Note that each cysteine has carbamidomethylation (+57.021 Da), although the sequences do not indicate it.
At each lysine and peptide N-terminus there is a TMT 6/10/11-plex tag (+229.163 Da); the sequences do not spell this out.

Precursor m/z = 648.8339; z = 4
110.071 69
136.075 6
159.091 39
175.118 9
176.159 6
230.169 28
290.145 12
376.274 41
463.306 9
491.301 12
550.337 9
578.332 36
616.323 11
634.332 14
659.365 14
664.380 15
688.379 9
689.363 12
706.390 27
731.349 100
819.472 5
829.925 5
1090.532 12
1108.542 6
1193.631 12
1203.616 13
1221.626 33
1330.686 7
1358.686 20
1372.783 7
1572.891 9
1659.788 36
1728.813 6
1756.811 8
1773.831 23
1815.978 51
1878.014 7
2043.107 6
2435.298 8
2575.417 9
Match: DRDN[Deamidated]YITIHWDNIQSDK
Assignment confidence: 0.99
PTMs: deamidation on N4 | Molecular formula: C108[13C]8H176N28[15N]2O37 | Precursor error: +1.7 ppm | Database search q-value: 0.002 | Precursor neutral mass: 2591.306 Da
Fragment annotation: 110.07: H immonium, 136.08: Y immonium, 159.09: W immonium, 230.17: cleaved tag, 376.27: y1, 491.30: y2, 578.33: y3, 616.32: b3, 688.38: y4-H2O, 689.36: y4-NH3, 706.39: y4, 731.35: b4, 819.47: y5, 1090.53: b7-H2O, 1108.54: b7, 1193.63: a8, 1203.62: b8-H2O, 1221.63: b8, 1330.69: a9, 1358.69: b9, 1659.79: b11, 1756.81: b12-NH3, 1773.83: b12

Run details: Source organism: Nematostella vectensis. Experimental condition: material: decellularized mesoglea (extracellular matrix). The protease used was trypsin. Measurements were performed with Q Exactive as the instrument.